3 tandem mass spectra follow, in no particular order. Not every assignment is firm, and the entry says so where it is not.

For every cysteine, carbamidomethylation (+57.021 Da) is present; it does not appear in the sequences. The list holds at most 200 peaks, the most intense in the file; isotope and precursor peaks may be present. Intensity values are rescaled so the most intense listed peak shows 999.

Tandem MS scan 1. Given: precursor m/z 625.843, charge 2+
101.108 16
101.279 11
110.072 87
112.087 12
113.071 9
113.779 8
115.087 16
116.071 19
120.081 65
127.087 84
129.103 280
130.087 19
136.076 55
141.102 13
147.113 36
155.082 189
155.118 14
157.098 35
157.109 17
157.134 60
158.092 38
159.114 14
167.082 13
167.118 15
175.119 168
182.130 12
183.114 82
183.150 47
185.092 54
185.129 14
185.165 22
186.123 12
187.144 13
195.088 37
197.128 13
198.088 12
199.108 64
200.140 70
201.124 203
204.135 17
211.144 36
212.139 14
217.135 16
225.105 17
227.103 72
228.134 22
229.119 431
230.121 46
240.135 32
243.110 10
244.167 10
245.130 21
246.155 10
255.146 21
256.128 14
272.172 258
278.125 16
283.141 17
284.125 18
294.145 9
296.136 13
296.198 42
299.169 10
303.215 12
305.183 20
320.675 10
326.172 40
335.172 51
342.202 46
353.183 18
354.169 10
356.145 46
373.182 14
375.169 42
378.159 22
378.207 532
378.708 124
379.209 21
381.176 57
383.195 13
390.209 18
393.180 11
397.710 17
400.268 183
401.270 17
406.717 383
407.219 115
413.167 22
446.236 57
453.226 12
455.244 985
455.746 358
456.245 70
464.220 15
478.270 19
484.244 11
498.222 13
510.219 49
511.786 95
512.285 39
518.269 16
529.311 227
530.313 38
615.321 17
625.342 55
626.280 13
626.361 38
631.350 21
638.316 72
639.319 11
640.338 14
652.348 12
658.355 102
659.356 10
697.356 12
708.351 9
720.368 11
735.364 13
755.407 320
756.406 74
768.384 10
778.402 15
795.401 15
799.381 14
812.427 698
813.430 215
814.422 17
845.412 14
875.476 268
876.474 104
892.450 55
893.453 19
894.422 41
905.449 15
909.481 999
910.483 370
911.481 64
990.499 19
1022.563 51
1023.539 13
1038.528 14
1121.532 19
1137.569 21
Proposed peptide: LDLPGPEEKPR, almost certain, 99%
Labelled peaks:
mz,ion
909.481,y8+
455.244,y8++
812.427,y7+
378.207,y6++
229.119,b2+
406.717,y7++
910.483,y8+ 13C
455.746,y8++ 13C
755.407,y6+
272.172,y2+
529.311,y4+
813.430,y7+ 13C
201.124,a2+
155.082,int. PG
400.268,y3+
175.119,y1+
378.708,y6++ 13C
407.219,y7++ 13C
658.355,y5+
511.786,y9++
127.087,int. PG-CO
756.406,y6+ 13C
638.316,int. PGPEEK
227.103,int. PE
456.245,y8++ 13C2
199.108,int. PE-CO
911.481,y8+ 13C2
446.236,y8-H2O++
381.176,int. PGPE
892.450,y8-NH3+
1022.563,y9+
510.219,int. PGPEE
183.150,int. LP-CO
356.145,int. PEE
342.202,b3+
230.121,b2+ 13C
326.172,int. DLP
512.285,y9++ 13C
530.313,y4+ 13C
158.092,y1-NH3+
211.144,int. LP
413.167,int. GPEE
255.146,y2-NH3+
379.209,y6++ 13C2
893.453,y8-NH3+ 13C
478.270,b5-H2O+
284.125,int. GPE
157.109,y1-H2O+
397.710,y7-H2O++
401.270,y3+ 13C
101.108,imm(K)
795.401,y7-NH3+
640.338,y5-H2O+
383.195,int. DLPG
112.087,imm(R-NH3)
484.244,int. PEEK
639.319,int. PGPEEK 13C
320.675,y5-H2O++
659.356,y5+ 13C

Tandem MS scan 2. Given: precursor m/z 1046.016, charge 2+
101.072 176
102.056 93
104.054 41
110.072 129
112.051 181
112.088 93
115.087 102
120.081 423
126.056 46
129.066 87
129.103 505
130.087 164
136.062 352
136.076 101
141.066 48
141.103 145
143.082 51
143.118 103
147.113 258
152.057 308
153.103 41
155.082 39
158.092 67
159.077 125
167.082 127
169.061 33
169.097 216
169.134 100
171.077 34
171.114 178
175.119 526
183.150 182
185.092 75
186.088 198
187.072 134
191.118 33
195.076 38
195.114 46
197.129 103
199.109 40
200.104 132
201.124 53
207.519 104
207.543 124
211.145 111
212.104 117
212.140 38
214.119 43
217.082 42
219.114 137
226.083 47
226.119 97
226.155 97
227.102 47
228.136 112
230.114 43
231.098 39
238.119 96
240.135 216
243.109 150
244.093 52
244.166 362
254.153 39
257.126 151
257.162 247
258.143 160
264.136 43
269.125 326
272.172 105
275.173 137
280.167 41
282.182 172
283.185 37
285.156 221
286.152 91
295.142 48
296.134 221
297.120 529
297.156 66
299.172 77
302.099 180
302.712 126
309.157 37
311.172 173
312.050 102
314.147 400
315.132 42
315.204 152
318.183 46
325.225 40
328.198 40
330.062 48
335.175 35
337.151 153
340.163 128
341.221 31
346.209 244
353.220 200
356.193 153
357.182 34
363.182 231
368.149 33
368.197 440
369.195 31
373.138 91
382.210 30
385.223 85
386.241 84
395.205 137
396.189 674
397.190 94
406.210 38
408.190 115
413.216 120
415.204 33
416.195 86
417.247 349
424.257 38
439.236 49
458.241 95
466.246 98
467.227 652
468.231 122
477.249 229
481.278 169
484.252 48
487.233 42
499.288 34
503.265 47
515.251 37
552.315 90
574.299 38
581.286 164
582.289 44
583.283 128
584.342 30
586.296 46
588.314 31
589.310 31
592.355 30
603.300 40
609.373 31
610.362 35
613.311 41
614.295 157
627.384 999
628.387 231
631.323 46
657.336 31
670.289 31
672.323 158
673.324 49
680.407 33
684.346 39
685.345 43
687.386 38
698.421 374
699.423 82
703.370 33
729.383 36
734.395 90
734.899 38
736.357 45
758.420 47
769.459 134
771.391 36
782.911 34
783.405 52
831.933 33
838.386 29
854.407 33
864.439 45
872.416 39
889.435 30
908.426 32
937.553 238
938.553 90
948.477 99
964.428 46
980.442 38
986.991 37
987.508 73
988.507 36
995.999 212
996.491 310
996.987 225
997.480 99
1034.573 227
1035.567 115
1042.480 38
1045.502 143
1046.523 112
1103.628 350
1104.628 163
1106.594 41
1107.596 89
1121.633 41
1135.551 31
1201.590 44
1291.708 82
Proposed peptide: QGGAVAFASTPS(+79.97)PAAAPIAAQK, about even, 55%; or QGGAVAFAS(+79.97)TPSPAAAPIAAQK, about even, 40%
These differ only in where the modification sits.
Labelled peaks under the best match:
mz,ion
627.384,y6+
396.189,b5-NH3+
467.227,b6-NH3+
297.120,b4-NH3+
129.103,y1-H2O+
120.081,imm(F)
314.147,b4+
698.421,y7+
1103.628,y12-H3PO4+
417.247,y4+
147.113,y1+
257.162,y2-H2O+
346.209,y3+
937.553,y10+
628.387,y6+ 13C
285.156,int. GGAV
296.134,b4-H2O+
240.135,int. PAA
353.220,int. AAPI
186.088,b2+
101.072,a1+
311.172,int. PAAA
282.182,int. API
481.278,int. PIAAQ
130.087,y1-NH3+
1104.628,y12-H3PO4+ 13C
258.143,y2-NH3+
614.295,b7-NH3+
243.109,b3+
275.173,y2+
395.205,b5-H2O+
769.459,y8+
468.231,b6-NH3+ 13C
413.216,b5+
228.136,int. GAV
466.246,b6-H2O+
397.190,b5-NH3+ 13C
286.152,a4+
552.315,y12-H3PO4++
938.553,y10+ 13C
385.223,a5+
1291.708,y14-H3PO4+
699.423,y7+ 13C
299.172,int. GAVA
158.092,a2+
484.252,b6+
226.083,b3-NH3+
318.183,int. VAF
631.323,b7+
214.119,int. AAA
613.311,b7-H2O+
328.198,y3-H2O+
684.346,b8-H2O+
283.185,int. API 13C
610.362,y6-NH3+
169.061,b2-NH3+

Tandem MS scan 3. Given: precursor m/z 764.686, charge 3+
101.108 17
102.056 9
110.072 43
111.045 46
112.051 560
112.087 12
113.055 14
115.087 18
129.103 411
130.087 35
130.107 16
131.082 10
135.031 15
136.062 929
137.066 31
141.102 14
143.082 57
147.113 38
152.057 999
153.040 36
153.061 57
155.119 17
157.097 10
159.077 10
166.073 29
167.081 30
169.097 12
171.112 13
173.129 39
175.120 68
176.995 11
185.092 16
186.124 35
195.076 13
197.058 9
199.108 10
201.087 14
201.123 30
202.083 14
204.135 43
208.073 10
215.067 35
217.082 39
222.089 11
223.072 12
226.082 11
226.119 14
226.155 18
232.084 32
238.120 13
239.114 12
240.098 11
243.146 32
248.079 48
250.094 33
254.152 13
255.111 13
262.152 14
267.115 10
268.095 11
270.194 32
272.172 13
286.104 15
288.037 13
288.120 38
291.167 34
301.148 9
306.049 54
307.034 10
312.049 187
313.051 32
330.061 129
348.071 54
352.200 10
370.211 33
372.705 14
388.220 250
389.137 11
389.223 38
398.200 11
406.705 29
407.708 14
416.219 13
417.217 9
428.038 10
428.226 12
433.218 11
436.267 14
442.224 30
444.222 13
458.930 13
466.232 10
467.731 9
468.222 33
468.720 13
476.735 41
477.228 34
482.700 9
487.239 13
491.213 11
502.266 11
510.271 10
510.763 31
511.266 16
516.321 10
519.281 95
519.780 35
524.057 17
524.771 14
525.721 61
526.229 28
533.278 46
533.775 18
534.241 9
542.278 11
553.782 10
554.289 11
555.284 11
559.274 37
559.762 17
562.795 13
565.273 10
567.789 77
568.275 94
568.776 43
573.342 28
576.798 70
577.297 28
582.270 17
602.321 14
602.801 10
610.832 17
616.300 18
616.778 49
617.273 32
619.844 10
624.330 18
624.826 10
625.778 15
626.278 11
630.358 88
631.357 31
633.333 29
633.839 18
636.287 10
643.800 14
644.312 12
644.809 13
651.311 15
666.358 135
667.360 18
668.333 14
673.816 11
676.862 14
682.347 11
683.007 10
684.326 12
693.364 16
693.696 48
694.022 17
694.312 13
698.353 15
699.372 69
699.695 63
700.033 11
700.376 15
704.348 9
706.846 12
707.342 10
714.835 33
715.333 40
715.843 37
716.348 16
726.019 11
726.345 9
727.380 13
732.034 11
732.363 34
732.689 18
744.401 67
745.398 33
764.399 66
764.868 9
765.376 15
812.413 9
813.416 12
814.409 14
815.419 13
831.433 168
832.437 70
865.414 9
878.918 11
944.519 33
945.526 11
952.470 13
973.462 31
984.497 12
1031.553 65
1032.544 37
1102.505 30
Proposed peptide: KTDRQS(+79.97)NAS(+79.97)ISLSNGGKPSGK, about even, 60%; or KT(+79.97)DRQSNAS(+79.97)ISLSNGGKPSGK, less likely, 35%
These differ only in where the modification sits.
Labelled peaks under the best match:
mz,ion
129.103,y1-H2O+
388.220,y4+
831.433,y9+
630.358,y7+
832.437,y9+ 13C
744.401,y8+
1031.553,y11+
525.721,b9-H3PO4++
204.135,y2+
389.223,y4+ 13C
147.113,y1+
186.124,y2-H2O+
130.087,y1-NH3+
291.167,y3+
944.519,y10+
370.211,y4-H2O+
745.398,y8+ 13C
631.357,y7+ 13C
442.224,b8-H3PO4++
406.705,b7-H3PO4++
573.342,y6+
582.270,b10-H3PO4++
101.108,a1+
130.107,y1-H2O+ 13C
625.778,b11-H3PO4++
698.353,b6-H3PO4+
814.409,y9-NH3+
372.705,y8++
416.219,y9++
815.419,y9-NH3+ 13C
727.380,y8-NH3+
112.087,imm(R-NH3)
813.416,y9-H2O+
491.213,b8++
945.526,y10+ 13C
732.034,prec-H3PO4+++
626.278,b11-H3PO4++ 13C
482.700,b8-NH3++

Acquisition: Organism of origin: Neurospora crassa. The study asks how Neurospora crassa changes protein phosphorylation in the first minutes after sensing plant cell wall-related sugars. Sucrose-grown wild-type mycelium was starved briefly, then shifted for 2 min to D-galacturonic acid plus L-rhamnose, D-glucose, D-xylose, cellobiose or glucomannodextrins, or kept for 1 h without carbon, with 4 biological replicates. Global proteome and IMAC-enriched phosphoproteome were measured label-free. Peptides were produced with trypsin as the protease. MS instrument: Q Exactive.